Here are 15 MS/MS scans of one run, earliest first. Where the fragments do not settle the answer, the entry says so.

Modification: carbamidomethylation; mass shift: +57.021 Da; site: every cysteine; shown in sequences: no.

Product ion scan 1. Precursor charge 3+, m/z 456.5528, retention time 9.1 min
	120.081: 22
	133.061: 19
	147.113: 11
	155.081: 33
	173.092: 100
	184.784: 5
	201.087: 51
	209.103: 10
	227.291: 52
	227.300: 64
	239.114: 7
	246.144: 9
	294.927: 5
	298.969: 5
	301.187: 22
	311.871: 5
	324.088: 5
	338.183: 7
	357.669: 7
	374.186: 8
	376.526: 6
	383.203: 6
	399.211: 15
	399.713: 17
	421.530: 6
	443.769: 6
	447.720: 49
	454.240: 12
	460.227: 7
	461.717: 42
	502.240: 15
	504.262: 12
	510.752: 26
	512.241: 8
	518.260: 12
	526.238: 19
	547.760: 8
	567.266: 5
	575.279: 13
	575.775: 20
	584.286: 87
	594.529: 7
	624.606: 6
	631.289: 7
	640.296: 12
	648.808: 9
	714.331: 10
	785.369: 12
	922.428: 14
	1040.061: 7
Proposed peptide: AEFTGRHDAHLN - very high
Interpreted peaks: y1 = 133.06; y2 = 246.14; y3 = 383.20; y4 = 454.24; y8^2 = 460.23; y9^2 = 510.75; y10^2 = 584.29; y11^2 = 648.81; b2 = 201.09; y9-17^2 = 502.24; y10-18^2 = 575.28; y10-17^2 = 575.78; y11-17^2 = 640.30; a2 = 173.09; int AH = 209.10; F immonium = 120.08

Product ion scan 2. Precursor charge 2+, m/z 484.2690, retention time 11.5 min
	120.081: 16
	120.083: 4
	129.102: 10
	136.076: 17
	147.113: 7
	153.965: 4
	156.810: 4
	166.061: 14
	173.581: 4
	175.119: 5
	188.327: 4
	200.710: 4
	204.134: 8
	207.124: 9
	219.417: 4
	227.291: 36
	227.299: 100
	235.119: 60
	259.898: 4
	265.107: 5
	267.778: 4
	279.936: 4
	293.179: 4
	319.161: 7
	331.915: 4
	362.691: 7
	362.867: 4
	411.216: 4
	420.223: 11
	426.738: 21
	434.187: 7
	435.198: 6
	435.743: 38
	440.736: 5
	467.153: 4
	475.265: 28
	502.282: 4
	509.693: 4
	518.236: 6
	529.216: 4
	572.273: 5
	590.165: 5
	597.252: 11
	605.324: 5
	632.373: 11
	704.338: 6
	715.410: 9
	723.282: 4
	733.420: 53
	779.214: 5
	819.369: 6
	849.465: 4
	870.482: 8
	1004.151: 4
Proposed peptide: PHTETVRK - high
Interpreted peaks: y1 = 147.11; y5 = 632.37; y6 = 733.42; y7 = 870.48; y7^2 = 435.74; b2 = 235.12; b7^2 = 411.22; y1-18 = 129.10; y6-18 = 715.41; y7-18^2 = 426.74; a2 = 207.12; precursor-18^2 = 475.27

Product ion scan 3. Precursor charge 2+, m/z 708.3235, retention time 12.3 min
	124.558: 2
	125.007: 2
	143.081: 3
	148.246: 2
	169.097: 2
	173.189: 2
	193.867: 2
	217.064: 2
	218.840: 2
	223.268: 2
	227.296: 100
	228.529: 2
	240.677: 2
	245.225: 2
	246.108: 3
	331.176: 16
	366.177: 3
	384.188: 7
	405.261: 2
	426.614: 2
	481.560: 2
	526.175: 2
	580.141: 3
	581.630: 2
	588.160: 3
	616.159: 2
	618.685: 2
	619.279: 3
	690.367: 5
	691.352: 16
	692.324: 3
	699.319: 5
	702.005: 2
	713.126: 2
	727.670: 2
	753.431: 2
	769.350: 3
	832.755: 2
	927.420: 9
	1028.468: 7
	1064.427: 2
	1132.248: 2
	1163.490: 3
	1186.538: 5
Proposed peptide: AASGTTGTYQEW[+15.9949]K - very low
Interpreted peaks: y5 = 769.35; y7 = 927.42; y8 = 1028.47; y10 = 1186.54; b2 = 143.08; y2-18 = 331.18; precursor-18^2 = 699.32

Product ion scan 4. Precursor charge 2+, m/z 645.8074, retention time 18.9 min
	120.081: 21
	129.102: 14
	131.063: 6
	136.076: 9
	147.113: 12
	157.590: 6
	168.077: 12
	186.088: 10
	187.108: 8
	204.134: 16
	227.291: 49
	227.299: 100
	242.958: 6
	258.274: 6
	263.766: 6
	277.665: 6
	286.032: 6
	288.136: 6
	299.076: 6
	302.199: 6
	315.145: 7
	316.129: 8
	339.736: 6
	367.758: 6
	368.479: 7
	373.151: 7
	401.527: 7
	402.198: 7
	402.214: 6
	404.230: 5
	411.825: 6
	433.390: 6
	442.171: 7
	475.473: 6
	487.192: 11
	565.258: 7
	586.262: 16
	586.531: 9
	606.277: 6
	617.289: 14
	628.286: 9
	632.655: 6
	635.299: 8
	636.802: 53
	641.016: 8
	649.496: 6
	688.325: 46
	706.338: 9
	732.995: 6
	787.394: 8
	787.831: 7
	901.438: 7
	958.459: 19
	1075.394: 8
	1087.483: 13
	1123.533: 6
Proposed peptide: unassigned

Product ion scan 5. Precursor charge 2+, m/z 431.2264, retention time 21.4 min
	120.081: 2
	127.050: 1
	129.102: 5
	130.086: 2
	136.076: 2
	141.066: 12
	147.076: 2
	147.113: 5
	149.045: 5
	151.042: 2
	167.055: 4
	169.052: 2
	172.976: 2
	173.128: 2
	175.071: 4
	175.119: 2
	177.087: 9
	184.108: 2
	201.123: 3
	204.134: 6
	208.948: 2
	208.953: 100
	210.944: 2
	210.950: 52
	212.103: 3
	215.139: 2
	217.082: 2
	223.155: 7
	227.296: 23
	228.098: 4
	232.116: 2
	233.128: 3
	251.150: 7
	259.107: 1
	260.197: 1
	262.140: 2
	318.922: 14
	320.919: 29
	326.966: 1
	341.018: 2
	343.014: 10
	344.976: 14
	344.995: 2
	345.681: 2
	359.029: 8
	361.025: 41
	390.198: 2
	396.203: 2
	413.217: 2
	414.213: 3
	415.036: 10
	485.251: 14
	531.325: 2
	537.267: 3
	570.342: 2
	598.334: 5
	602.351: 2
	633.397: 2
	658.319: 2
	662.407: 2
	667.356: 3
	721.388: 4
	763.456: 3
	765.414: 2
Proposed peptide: HIYAISSA - moderate
Interpreted peaks: y2 = 177.09; b2 = 251.15; b3 = 414.21; b4 = 485.25; b5 = 598.33; b3-18 = 396.20; b6-18 = 667.36; a2 = 223.16; a5 = 570.34; Y immonium = 136.08

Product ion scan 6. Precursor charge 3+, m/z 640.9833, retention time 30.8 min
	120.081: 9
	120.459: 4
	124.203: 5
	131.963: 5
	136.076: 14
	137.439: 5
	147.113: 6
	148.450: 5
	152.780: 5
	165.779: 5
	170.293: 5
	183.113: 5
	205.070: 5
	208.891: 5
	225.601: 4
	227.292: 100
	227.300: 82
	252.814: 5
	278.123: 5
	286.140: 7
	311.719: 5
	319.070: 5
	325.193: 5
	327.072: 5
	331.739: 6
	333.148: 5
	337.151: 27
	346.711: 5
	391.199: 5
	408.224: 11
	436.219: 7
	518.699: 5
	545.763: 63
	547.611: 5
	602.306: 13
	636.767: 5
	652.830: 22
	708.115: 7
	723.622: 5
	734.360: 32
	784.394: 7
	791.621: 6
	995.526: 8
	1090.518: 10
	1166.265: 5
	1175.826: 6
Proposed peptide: EPQVYTLPPSREEM[+15.9949]TK - very low
Interpreted peaks: y1 = 147.11; y9 = 1090.52; y9^2 = 545.76; y10^2 = 602.31; y11^2 = 652.83; y12^2 = 734.36; b3-18 = 337.15; b4-18 = 436.22; int QVY = 391.20; Y immonium = 136.08

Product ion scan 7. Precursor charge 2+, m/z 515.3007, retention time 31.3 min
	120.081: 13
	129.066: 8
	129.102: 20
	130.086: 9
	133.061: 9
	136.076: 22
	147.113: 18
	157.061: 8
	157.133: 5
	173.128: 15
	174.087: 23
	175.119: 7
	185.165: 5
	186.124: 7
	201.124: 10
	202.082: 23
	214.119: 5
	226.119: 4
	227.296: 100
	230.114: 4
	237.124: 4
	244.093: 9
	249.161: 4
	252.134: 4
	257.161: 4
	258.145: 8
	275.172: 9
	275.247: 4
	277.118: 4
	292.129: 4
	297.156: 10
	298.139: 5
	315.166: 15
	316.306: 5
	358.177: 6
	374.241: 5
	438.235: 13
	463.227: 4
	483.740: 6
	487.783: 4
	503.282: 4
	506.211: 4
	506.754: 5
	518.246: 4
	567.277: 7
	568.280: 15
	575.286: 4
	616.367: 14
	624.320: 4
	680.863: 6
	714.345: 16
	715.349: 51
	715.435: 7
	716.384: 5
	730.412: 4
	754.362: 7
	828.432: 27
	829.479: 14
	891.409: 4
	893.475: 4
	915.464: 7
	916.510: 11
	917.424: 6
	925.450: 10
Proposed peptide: LSNVLQ[+0.9840]QVK - moderate or LSNVLQ[+0.9840]VQK - very low
These differ by one swap of neighbours.
Interpreted peaks, assuming the first: y1 = 147.11; y3 = 374.24; y4 = 503.28; y5 = 616.37; y6 = 715.44; y7 = 829.48; y8 = 916.51; b2 = 201.12; b3 = 315.17; y1-18 = 129.10; y1-17 = 130.09; b3-18 = 297.16; b3-17 = 298.14; a2 = 173.13

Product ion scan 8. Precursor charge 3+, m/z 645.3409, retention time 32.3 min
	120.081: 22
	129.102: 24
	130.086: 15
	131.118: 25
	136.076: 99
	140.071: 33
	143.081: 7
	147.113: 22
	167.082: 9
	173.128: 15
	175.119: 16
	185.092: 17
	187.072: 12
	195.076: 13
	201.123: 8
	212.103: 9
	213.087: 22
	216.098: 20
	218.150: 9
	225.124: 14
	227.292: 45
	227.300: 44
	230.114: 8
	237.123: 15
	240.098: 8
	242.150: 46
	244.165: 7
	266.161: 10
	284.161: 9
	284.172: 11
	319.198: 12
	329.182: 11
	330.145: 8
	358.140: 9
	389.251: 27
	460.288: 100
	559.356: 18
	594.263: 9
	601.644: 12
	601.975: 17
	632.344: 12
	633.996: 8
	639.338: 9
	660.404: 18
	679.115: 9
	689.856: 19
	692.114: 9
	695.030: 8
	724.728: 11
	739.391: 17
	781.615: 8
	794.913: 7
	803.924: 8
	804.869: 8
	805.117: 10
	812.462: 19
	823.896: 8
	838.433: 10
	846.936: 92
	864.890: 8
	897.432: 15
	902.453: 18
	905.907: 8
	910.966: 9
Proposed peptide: IQSQVDSQHVGHSVLTAK - very high
Interpreted peaks: y1 = 147.11; y2 = 218.15; y3 = 319.20; y8 = 812.46; y12^2 = 632.34; y13^2 = 689.86; y14^2 = 739.39; y16^2 = 846.94; y17^2 = 910.97; b2 = 242.15; b3 = 329.18; y1-18 = 129.10; y1-17 = 130.09; y2-17 = 201.12; y15-17^2 = 794.91; y17-17^2 = 902.45; b2-17 = 225.12; precursor-18^3 = 639.34

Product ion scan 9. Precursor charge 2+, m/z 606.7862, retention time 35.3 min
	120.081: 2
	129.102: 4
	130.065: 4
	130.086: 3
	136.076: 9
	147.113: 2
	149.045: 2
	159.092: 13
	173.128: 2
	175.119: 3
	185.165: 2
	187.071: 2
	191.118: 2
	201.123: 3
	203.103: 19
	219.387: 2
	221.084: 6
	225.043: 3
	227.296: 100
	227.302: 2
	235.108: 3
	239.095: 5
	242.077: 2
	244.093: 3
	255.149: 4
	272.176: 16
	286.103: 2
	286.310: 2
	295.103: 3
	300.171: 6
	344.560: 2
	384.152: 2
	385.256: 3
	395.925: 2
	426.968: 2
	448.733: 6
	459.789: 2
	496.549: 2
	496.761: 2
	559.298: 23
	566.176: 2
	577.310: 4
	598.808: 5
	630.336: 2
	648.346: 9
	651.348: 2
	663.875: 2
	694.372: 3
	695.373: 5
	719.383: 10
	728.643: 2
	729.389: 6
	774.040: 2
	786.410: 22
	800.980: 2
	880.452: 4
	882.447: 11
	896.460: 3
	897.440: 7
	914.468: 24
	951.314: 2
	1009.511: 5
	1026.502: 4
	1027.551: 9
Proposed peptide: ADGSYAAW[+15.9949]LSR - moderate
Interpreted peaks: y1 = 175.12; y4 = 577.31; y5 = 648.35; y6 = 719.38; y7 = 882.45; y9 = 1026.50; b2 = 187.07; b3 = 244.09; y4-18 = 559.30; y5-18 = 630.34; Y immonium = 136.08; W immonium = 159.09

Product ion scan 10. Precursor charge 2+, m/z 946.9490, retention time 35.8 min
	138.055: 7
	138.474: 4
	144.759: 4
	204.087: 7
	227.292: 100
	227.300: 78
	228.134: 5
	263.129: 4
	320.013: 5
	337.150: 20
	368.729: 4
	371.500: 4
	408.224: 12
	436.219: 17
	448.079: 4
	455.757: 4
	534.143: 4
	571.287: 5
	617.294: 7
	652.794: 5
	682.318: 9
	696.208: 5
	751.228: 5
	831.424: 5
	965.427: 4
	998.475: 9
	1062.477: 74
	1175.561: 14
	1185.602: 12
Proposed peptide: EPQVYTLPPSQEEM[+15.9949]TK - very low or EPQVYTLPP[+15.9949]SQEEMTK - very low
These differ only in where the modification sits.
Interpreted peaks, assuming the first: y8 = 965.43; y9 = 1062.48; y10 = 1175.56; b5 = 617.29; b7 = 831.42; y9-64 = 998.48; b3-18 = 337.15; b4-18 = 436.22

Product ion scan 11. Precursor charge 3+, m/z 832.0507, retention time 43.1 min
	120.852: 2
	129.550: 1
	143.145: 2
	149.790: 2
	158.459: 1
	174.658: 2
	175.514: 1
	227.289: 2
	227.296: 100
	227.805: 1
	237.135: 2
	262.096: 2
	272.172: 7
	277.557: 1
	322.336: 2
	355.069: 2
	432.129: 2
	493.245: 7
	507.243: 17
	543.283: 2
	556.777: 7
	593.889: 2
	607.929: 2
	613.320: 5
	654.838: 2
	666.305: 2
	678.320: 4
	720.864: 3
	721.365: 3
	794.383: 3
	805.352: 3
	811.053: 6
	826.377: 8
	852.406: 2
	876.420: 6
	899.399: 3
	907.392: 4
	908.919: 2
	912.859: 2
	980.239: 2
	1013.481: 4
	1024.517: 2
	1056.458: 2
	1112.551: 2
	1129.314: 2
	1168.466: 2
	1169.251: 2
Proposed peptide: DQTIRFDHVITNM[+15.9949]NN[+0.9840]NYEPR - moderate or DQTIRFDHVITNM[+15.9949]N[+0.9840]NNYEPR - very low
These differ only in where the modification sits.
Interpreted peaks, assuming the first: y2 = 272.17; y5 = 678.32; y7 = 907.39; y9 = 1168.47; b7 = 876.42; b8 = 1013.48; b8^2 = 507.24; b9 = 1112.55; b9^2 = 556.78; b10^2 = 613.32; b12^2 = 720.86; b13^2 = 794.38; b15^2 = 908.92; b11-18^2 = 654.84; precursor-17^3 = 826.38; b12^2 M+1 = 721.37

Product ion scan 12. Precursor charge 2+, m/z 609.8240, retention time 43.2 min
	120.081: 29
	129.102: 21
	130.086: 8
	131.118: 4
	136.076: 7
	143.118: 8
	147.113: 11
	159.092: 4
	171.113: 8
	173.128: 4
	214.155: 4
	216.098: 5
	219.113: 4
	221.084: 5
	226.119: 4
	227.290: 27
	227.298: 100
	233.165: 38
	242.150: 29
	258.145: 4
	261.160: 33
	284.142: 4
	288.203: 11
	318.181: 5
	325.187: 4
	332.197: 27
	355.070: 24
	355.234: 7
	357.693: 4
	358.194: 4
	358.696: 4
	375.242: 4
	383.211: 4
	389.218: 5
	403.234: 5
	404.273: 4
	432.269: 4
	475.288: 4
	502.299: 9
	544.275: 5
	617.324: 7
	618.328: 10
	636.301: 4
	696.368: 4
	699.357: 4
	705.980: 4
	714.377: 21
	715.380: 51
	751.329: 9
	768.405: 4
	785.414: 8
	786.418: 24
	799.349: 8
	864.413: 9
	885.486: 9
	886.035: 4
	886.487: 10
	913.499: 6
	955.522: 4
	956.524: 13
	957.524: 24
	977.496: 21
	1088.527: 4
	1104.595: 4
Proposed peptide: IQLIN[+0.9840]NM[+15.9949]LDK - high
Interpreted peaks: y1 = 147.11; y5 = 636.30; y6 = 751.33; y7 = 864.41; y8 = 977.50; b2 = 242.15; b3 = 355.23; y1-18 = 129.10; y1-17 = 130.09; y3-17 = 358.19; y8-64 = 913.50; y9-17 = 1088.53; y9-18^2 = 544.28; a2 = 214.16

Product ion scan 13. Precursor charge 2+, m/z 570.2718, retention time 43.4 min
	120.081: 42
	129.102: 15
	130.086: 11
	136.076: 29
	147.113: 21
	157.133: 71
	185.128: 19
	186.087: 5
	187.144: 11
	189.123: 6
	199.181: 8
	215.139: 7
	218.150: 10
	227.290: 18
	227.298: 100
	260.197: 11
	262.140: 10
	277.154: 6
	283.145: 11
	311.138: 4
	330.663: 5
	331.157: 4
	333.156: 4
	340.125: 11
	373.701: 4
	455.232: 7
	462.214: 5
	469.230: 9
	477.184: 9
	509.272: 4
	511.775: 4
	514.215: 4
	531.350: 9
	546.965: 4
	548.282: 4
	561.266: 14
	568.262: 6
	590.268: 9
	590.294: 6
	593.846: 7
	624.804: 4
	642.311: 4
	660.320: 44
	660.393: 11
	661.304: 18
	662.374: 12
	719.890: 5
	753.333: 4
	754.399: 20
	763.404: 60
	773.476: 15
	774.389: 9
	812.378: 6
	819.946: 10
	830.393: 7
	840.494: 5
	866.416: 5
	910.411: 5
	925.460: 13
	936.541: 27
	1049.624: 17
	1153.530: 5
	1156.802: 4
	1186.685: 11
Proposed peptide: QGFFPDSVN[+0.9840]K - very high
Interpreted peaks: y1 = 147.11; y2 = 262.14; y6 = 660.32; y6^2 = 330.66; b2 = 186.09; b3 = 333.16; y1-18 = 129.10; y1-17 = 130.09; y6-18 = 642.31; b4-18 = 462.21; precursor-18^2 = 561.27; F immonium = 120.08

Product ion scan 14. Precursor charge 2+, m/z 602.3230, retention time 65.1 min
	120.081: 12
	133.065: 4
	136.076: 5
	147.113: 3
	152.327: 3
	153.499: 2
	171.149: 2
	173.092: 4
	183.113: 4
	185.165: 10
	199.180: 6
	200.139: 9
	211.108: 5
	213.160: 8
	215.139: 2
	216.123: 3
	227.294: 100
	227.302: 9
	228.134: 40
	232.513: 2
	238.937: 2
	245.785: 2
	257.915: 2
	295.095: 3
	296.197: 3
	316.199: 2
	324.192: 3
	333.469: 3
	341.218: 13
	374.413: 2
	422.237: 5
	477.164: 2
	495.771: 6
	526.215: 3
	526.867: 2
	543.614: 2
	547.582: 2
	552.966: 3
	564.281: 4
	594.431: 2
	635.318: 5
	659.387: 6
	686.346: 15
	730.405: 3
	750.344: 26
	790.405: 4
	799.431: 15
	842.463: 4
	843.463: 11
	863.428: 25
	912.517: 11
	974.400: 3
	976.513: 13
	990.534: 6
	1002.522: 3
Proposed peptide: INIIDALEM[+15.9949]R - very high
Interpreted peaks: y4 = 564.28; y5 = 635.32; y6 = 750.34; y7 = 863.43; y8 = 976.51; b2 = 228.13; b3 = 341.22; y6-64 = 686.35; y7-64 = 799.43; y8-64 = 912.52; b2-17 = 211.11; b3-17 = 324.19; a2 = 200.14

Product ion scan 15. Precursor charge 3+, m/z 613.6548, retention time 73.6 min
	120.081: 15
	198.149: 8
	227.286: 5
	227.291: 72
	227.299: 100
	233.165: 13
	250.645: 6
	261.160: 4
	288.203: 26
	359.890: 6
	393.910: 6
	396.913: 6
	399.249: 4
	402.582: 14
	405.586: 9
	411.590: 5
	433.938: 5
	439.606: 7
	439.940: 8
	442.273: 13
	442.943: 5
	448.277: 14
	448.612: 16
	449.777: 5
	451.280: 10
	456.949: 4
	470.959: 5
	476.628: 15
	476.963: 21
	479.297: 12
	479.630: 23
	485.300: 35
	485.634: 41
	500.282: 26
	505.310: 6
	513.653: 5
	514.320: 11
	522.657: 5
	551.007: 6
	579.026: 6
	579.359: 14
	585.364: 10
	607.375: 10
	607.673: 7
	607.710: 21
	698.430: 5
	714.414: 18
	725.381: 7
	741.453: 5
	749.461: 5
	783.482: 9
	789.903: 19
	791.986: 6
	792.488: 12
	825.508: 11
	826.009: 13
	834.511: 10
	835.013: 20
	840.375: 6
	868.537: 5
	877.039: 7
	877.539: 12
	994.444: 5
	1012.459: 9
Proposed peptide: FLEQELETITIPDLR + a sodium ion in place of a proton (+21.982 Da) (site open) - low
Interpreted peaks: y2 = 288.20; y4 = 500.28; y4^2 = 250.65; y6 = 714.41; y12^2 = 725.38; y13^2 = 789.90; b2 = 261.16; b8 = 1012.46; b8-18 = 994.44; a2 = 233.17; F immonium = 120.08

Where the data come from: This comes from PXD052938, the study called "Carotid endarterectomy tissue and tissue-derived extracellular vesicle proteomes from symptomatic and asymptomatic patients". The sample derives from Homo sapiens. Peptides were produced with trypsin as the protease. Acquisition: HCD on Orbitrap Exploris 480.